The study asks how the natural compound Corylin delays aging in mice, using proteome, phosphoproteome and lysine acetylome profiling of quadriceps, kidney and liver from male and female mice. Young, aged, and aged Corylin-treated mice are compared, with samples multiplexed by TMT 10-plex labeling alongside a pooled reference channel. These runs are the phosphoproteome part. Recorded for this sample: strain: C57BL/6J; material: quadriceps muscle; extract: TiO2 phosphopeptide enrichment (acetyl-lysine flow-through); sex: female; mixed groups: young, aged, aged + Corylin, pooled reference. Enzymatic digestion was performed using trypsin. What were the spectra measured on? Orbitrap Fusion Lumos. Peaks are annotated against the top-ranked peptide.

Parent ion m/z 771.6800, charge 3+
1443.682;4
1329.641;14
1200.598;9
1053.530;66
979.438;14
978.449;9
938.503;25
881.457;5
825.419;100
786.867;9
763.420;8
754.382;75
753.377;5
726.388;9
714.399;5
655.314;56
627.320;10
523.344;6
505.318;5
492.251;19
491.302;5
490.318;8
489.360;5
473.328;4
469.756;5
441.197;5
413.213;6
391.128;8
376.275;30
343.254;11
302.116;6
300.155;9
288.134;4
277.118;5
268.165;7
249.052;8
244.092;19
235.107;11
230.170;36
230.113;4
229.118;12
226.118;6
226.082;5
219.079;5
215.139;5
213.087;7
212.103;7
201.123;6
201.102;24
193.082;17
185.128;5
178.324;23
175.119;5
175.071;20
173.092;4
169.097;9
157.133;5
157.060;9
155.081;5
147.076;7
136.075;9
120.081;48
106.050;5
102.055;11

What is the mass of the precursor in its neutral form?
2312.018 Da = 3 × (m/z − 1.00728).

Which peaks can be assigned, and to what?
106.050 [y(1) +S], 193.082 [y(2) +S], 343.254 [b(1) +[TMT6plex]-L], 492.251 [b(2) +C[Methylthio]], 655.314 [b(3) +Y], 754.382 [b(4) +V], 825.419 [b(5) +A], 938.503 [b(6) +L], 1053.530 [b(7) +D], 1200.598 [b(8) +F], 1329.641 [b(9) +E], 1443.682 [b(10) +N], 175.071 [y(2)-H2O], 627.320 [a(3)], 726.388 [a(4)], 155.081 [internal-AT-H2O], 157.133 [internal-AL-CO], 173.092 [internal-AT], 185.128 [internal-AL], 201.123 [internal-LD-CO], 212.103 [internal-AAS-H2O], 219.079 [internal-M[Oxidation]A], 226.082 [internal-EN-H2O], 229.118 [internal-LD], 230.113 [internal-AAS], 244.092 [internal-EN], 277.118 [internal-FE], 300.155 [internal-ALD], 391.128 [internal-NEM[Oxidation]], 102.055 [imm. E], 120.081 [imm. F], 136.075 [imm. Y], 230.170 [cleaved tag]

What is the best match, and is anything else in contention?
1. [TMT6plex]-LC[Methylthio]YVALDFENEM[Oxidation]ATAASSS, 0.99

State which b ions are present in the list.
b1, b2, b3, b4, b5, b6, b7, b8, b9 and b10.